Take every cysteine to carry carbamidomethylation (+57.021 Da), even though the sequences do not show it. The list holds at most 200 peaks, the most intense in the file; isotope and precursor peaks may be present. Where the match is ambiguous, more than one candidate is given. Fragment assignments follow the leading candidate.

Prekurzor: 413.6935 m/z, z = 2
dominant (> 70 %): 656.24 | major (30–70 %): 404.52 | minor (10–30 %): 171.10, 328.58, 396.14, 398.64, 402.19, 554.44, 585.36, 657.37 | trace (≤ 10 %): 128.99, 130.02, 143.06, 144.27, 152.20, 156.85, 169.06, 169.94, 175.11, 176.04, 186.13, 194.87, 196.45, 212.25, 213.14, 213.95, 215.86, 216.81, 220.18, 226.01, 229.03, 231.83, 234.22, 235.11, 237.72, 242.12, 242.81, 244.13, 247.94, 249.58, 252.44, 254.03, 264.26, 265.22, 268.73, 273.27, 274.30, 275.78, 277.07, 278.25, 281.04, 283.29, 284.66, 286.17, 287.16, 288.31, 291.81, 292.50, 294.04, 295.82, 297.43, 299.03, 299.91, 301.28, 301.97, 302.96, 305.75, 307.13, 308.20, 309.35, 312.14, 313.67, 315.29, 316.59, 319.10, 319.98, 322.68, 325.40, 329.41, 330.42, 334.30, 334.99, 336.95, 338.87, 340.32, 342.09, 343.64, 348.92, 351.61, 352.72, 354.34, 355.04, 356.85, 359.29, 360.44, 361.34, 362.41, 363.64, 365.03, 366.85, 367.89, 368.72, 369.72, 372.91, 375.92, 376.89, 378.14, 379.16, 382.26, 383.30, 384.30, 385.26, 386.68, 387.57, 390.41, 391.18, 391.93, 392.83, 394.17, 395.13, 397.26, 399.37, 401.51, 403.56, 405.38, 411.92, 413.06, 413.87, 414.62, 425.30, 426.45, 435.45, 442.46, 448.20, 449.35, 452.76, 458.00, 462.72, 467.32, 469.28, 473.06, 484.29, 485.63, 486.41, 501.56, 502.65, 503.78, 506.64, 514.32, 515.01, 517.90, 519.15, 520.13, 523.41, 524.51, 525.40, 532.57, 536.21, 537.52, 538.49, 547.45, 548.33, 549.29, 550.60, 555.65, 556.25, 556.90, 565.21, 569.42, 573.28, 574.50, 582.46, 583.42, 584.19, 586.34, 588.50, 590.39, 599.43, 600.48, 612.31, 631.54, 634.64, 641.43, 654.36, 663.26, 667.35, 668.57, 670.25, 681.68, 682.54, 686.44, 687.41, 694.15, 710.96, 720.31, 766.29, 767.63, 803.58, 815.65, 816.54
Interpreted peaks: a2 143.06, b2 171.10, b3 242.12, y2-18 244.13, y5^2+ 328.58, prec-18^2+ 404.52, b5 565.21, y4 585.36, y4 isotope 586.34, y5 656.24, y5 isotope 657.37
Putative peptide: GLAYCDK
Conf.: medium
Also possible: none

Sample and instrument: Species sampled: Trypanosoma brucei. The digestion used trypsin. Fragmentation was carried out by CID, with LTQ Orbitrap as the instrument. Fragment masses are of low resolution, good to about 0.5 m/z.